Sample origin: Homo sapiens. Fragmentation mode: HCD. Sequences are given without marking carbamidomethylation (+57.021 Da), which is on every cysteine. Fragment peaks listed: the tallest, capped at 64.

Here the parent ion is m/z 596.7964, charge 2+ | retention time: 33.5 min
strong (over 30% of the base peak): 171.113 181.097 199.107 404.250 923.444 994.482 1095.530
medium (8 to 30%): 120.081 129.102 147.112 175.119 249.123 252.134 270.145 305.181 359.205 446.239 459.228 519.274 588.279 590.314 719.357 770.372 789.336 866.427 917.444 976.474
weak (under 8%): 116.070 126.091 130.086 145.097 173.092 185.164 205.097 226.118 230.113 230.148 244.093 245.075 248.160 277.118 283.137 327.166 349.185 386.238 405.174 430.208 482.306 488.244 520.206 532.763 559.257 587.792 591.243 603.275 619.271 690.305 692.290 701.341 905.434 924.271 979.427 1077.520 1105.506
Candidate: PTAGFEADVGTK - 0.99
Mods: none
Intensity explained: 85%
Species: Homo sapiens
Ions assigned:
147.112,y1
248.160,y2
305.181,y3
404.250,y4
519.274,y5
590.314,y6
719.357,y7
866.427,y8
923.444,y9
994.482,y10
1095.530,y11
199.107,b2
270.145,b3
327.166,b4
603.275,b6
789.336,b8
129.102,y1-H2O
130.086,y1-NH3
230.148,y2-H2O
386.238,y4-H2O
701.341,y7-H2O
905.434,y9-H2O
976.474,y10-H2O
1077.520,y11-H2O
181.097,b2-H2O
252.134,b3-H2O
171.113,a2
587.792,parent-H2O²⁺
588.279,parent-NH3²⁺
145.097,internal TA-CO
173.092,internal TA
205.097,internal GF
230.113,internal TAG
249.123,internal FE-CO
277.118,internal FE
405.174,internal AGFE
120.081,imm F